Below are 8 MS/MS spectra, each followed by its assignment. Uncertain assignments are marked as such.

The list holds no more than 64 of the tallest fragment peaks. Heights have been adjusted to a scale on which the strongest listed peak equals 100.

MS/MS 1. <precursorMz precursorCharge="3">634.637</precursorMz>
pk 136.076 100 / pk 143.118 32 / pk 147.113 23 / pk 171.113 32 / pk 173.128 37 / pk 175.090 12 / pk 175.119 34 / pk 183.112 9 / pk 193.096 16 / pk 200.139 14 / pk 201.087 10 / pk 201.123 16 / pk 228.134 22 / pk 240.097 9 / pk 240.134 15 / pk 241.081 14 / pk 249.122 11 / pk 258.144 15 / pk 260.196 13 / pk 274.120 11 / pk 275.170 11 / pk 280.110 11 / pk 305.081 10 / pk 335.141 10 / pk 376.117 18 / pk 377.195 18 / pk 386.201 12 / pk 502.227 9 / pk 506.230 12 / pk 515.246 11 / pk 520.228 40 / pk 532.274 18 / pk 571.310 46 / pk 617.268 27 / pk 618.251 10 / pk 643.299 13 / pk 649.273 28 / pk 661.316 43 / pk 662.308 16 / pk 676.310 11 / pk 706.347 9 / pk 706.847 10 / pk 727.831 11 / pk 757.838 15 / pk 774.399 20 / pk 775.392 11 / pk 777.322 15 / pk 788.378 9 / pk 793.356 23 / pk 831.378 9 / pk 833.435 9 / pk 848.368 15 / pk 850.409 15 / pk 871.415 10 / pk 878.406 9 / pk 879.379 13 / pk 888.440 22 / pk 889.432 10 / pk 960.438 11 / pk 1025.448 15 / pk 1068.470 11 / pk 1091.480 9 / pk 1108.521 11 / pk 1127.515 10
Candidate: EKLC(+57.02)YVGYNIEQEQK with an M+1 precursor
P(correct): 35%
Lower-ranked matches: EKLC(+57.02)YVGYN(+0.98)IEQEQK 30%
Precursor neutral mass: 1900.889 Da (M+1 peak)
Fragment annotation for the leading candidate: immonium Y at 136.076 | y1 at 147.113 | b2-18 at 240.134 | b2 at 258.144 | y2 at 275.170 | y3-18 at 386.201 | y4-17 at 515.246 | y4 at 532.274 | y5-18 at 643.299 | y5 at 661.316 | b5-18 at 676.310 | y6 at 774.399 | b7 at 850.409 | y7-17 at 871.415 | y7 at 888.440 | y9 at 1108.521 | b9 at 1127.515

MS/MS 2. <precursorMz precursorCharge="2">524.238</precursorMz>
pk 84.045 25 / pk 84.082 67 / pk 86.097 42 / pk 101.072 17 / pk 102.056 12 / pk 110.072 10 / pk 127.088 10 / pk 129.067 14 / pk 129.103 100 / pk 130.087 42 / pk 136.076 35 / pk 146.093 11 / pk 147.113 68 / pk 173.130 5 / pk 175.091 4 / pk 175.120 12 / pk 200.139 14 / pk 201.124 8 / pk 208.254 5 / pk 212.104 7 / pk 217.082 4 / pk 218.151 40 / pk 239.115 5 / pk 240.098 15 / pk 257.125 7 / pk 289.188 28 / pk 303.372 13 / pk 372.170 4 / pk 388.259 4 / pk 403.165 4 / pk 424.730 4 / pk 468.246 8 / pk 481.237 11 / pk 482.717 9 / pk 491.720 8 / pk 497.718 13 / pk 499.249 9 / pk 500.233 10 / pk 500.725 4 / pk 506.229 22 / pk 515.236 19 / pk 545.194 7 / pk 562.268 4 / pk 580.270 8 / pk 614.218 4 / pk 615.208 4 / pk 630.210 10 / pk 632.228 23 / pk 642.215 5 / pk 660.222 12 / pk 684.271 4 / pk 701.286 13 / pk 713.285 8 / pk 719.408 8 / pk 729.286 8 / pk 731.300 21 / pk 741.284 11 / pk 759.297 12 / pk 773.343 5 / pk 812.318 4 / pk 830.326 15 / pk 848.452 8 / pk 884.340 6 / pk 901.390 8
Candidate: QQYESVAAK with an aluminium ion in place of three protons (+23.958 Da); the site is not settled
P(correct): 90%
Protein's organism: Homo sapiens
Precursor neutral mass: 1046.461 Da
Fragment annotation: immonium Q-17 at 84.045 | immonium K-17 at 84.082 | a1 at 101.072 | y1-18 at 129.103 | y1-17 at 130.087 | immonium Y at 136.076 | y1 at 147.113 | y2-18 at 200.139 | y2-17 at 201.124 | y2 at 218.151 | b2-18 at 239.115 | b2-17 at 240.098 | b2 at 257.125 | y3 at 289.188 | y4 at 388.259 | b3-17 at 403.165 | prec-18^2 at 515.236 | a5 at 632.228 | b5-18 at 642.215 | b5 at 660.222 | a6 at 731.300 | b6-18 at 741.284 | b6 at 759.297 | y7-18 at 773.343 | b7-18 at 812.318 | b7 at 830.326 | b8-17 at 884.340 | y8-18 at 901.390

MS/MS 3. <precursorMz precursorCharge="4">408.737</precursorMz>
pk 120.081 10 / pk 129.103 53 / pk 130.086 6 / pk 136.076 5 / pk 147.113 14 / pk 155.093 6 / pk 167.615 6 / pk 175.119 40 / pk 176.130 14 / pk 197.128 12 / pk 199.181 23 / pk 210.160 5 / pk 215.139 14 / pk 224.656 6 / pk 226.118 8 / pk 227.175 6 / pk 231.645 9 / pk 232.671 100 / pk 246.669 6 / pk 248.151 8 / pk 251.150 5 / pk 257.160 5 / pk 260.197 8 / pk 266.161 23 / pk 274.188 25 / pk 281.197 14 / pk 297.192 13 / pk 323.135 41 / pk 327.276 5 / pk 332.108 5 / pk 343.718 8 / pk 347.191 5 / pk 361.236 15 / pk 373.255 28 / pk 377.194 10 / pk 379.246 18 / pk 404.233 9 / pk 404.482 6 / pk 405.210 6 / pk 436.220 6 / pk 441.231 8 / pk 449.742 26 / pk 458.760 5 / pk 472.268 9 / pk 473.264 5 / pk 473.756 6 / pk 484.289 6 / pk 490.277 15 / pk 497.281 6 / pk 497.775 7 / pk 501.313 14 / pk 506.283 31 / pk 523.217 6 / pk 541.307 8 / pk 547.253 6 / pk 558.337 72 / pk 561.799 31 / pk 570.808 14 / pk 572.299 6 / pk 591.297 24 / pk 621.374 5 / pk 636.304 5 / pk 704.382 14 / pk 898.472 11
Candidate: HKIIELD(-18.01)DKGQVVR
P(correct): 45%
Lower-ranked matches: HKIIELDD(-18.01)KGQVVR 45%
Protein's organism: Homo sapiens
Precursor neutral mass: 1630.919 Da
Fragment annotation for the leading candidate: y1 at 175.119 | int. II-28 at 199.181 | int. II at 227.175 | b4^2 at 246.669 | b2-18 at 248.151 | y2-17 at 257.160 | b2 at 266.161 | y2 at 274.188 | y6^2 at 343.718 | b3-18 at 361.236 | y3 at 373.255 | b3 at 379.246 | prec-18^4 at 404.233 | prec-17^4 at 404.482 | y8-17^2 at 441.231 | y8^2 at 449.742 | b8^2 at 473.756 | y4-17 at 484.289 | y9-18^2 at 497.281 | y9-17^2 at 497.775 | y4 at 501.313 | y9^2 at 506.283 | y5-17 at 541.307 | y5 at 558.337 | y10-18^2 at 561.799 | y10^2 at 570.808 | b5 at 621.374 | y8 at 898.472

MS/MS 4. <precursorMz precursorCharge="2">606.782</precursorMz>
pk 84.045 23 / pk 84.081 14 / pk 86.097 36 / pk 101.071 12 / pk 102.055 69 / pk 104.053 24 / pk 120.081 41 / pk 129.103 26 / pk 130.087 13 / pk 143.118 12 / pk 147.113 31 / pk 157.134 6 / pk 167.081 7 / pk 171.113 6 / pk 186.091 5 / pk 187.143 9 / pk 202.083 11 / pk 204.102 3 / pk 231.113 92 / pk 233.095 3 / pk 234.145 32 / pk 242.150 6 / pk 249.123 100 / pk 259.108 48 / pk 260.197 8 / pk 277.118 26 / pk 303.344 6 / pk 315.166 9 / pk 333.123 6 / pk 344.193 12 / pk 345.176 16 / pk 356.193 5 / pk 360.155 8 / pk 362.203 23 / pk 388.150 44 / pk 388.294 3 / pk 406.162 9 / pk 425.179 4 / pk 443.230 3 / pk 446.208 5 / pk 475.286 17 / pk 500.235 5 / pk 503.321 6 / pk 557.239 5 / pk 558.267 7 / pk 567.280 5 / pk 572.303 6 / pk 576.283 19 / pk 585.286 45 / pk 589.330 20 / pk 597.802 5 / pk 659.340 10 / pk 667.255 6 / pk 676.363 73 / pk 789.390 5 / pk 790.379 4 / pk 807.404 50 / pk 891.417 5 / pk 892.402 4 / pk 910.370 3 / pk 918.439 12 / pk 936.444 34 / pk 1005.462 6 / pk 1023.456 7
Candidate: unidentified
Precursor neutral mass: 1211.549 Da

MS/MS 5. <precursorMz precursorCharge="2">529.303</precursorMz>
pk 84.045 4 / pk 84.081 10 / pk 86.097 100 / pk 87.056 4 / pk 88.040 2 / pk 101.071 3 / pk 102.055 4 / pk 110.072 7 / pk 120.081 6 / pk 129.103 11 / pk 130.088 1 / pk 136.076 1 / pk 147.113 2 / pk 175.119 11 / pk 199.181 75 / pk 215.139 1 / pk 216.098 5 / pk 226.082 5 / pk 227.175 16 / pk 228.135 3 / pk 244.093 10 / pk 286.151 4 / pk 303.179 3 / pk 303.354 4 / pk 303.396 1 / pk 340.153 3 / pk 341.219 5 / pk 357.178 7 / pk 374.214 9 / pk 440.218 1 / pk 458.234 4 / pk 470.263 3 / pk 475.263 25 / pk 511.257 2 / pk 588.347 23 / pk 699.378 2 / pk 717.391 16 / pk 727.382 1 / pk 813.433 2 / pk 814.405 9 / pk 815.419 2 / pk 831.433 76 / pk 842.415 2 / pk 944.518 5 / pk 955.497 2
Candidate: not identified
Precursor neutral mass: 1056.591 Da

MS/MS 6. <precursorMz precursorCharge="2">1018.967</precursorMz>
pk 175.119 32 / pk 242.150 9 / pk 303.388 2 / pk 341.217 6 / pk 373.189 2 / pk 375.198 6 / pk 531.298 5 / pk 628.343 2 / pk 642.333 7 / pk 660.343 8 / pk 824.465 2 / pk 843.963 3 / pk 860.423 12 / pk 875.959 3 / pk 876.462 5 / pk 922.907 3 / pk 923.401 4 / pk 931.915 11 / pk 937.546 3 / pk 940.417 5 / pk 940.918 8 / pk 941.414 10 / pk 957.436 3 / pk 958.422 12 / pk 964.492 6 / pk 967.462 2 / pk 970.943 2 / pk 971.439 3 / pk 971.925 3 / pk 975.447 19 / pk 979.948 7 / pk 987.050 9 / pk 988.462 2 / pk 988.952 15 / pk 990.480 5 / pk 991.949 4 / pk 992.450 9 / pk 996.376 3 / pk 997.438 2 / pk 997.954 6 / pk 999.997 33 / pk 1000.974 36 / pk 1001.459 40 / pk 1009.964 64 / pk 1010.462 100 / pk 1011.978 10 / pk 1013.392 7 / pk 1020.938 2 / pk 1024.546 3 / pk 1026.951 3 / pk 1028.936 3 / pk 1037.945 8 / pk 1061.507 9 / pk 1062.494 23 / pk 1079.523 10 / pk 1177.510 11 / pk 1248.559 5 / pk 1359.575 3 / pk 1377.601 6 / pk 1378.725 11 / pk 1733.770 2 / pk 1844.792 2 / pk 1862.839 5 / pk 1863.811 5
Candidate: IQVLQQQADDAEERAER with a calcium ion in place of two protons (+37.947 Da); the site is not settled
P(correct): 90%
Precursor neutral mass: 2035.919 Da
Fragment annotation: y1 at 175.119 | b2 at 242.150 | b3 at 341.217 | y3 at 375.198 | y4 at 531.298 | y5-18 at 642.333 | y5 at 660.343 | y7 at 860.423 | b16-18^2 at 922.907 | b16-17^2 at 923.401 | b16^2 at 931.915 | y8-18 at 957.436 | y8-17 at 958.422 | y8 at 975.447 | prec-18^2 at 1009.964 | prec-17^2 at 1010.462 | b9 at 1062.494 | b10 at 1177.510 | b11 at 1248.559 | b12-18 at 1359.575 | b12 at 1377.601 | b15 at 1733.770 | b16-18 at 1844.792 | b16 at 1862.839

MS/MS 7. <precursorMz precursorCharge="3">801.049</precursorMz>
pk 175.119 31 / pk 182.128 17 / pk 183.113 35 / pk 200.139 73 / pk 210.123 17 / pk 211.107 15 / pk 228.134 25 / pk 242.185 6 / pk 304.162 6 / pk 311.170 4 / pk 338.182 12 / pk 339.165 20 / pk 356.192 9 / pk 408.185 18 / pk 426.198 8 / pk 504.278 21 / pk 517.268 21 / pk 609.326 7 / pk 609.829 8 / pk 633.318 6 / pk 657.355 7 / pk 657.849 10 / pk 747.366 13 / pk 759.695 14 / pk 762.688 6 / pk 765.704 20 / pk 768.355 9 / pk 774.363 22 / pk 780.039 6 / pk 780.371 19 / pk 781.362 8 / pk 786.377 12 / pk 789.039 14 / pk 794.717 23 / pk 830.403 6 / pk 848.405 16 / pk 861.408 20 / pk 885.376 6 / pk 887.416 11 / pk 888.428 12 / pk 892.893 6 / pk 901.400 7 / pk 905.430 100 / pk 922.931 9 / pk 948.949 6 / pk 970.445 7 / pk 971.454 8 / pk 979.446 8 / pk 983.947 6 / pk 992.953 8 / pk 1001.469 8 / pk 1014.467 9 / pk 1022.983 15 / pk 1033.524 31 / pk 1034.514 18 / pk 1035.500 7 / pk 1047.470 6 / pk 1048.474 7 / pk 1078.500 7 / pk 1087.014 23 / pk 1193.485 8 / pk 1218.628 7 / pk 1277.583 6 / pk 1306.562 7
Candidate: QVQSLTC(+57.02)EVDALKGTNESLER and an aluminium ion in place of three protons (+23.958 Da), position not fixed by the fragments
P(correct): 90%
Protein's organism: Homo sapiens
Precursor neutral mass: 2400.125 Da
Fragment annotation: y1 at 175.119 | a2 at 200.139 | b2-18 at 210.123 | b2-17 at 211.107 | b2 at 228.134 | int. LK at 242.185 | y2 at 304.162 | b3-18 at 338.182 | b3-17 at 339.165 | b3 at 356.192 | b4-17 at 426.198 | y4 at 504.278 | y9^2 at 517.268 | y11^2 at 609.326 | y11^2 13C at 609.829 | y5 at 633.318 | b6 at 657.355 | y6 at 747.366 | b14-18^2 at 768.355 | y7-18 at 830.403 | y7 at 848.405 | y8-18 at 887.416 | y8 at 905.430 | y17-17^2 at 971.454 | b18-18^2 at 983.947 | b18^2 at 992.953 | y18-18^2 at 1014.467 | y9 at 1033.524 | y19-18^2 at 1078.500

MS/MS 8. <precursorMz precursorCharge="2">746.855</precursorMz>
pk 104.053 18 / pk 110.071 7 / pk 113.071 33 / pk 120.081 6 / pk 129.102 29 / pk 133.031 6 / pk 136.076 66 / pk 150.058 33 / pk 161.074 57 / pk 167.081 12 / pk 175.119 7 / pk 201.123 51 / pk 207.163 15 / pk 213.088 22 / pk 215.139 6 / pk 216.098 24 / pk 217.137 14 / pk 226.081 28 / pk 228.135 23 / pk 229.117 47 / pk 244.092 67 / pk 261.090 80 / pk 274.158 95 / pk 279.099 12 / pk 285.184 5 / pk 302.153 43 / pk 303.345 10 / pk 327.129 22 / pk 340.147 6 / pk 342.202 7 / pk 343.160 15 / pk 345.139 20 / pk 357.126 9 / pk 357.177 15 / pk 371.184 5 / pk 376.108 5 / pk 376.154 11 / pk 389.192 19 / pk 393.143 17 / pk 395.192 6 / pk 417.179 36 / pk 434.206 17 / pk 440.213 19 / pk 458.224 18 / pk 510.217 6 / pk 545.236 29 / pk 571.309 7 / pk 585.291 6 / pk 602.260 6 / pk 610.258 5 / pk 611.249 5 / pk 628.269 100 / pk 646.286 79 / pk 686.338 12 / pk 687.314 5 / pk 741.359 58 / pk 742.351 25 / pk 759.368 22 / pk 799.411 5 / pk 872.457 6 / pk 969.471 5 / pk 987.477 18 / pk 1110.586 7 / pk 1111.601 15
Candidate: (+57.02)-MLDQTLLDLNEM
P(correct): 70%
Precursor neutral mass: 1491.695 Da
Fragment annotation: immonium M at 104.053 | y1 at 150.058 | a1 at 161.074 | int. LD-28 at 201.123 | int. TL at 215.139 | int. DQ-28 at 216.098 | int. LN at 228.135 | int. LD at 229.117 | int. DQ at 244.092 | y2-18 at 261.090 | a2 at 274.158 | y2 at 279.099 | b2 at 302.153 | int. DQT-18 at 327.129 | int. LLD at 342.202 | int. DLN at 343.160 | int. DQT at 345.139 | int. LDQ at 357.177 | y3 at 393.143 | b3 at 417.179 | int. LDQT at 458.224 | b4 at 545.236 | b5-18 at 628.269 | b5 at 646.286 | b6-18 at 741.359 | b6 at 759.368 | b7 at 872.457 | b8-18 at 969.471 | b8 at 987.477

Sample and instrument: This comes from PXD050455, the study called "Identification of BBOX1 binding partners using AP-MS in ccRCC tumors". Taxon: Homo sapiens. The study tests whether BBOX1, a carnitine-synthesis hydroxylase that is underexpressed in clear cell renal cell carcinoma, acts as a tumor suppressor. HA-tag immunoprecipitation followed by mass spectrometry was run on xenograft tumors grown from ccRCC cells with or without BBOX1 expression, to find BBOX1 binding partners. Recorded for this sample: material: cell-derived xenograft tumor; extract: HA-agarose immunoprecipitate, tryptic digest. Digested with trypsin. MS2 spectra: HCD, acquired on Q Exactive HF.